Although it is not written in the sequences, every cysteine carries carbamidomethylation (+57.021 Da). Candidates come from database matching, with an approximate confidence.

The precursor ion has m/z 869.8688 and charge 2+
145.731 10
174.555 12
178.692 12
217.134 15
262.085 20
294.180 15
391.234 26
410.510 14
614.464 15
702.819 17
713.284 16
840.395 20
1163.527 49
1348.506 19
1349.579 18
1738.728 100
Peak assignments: {"b2": 262.085, "y2": 294.180, "y3": 391.234, "y7": 840.395, "y9": 1163.527, "b11": 1348.506, "y11": 1349.579, "p": 1738.728}
Likeliest peptide: TCQGEHWTTSCPFK - very likely, 90%
Modifications: only the fixed ones | Elemental formula: C74H107N21O24S2 | Calculated mass: 1737.7239 Da | Bond coverage: 6 of 13 | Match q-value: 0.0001 | Species: Trichoplusia ni

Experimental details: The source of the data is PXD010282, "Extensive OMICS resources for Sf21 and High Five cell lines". The study's record names Spodoptera frugiperda and Trichoplusia ni. Sample details: strain: High Five; material: cells; extract: tryptic peptides, high pH reversed-phase prefractionated; method: MaxQuant Andromeda peak list, HCD FTMS. Digestion of the proteins employed trypsin. Multiply charged fragments may be listed at their singly charged m/z, since the data were charge-deconvoluted.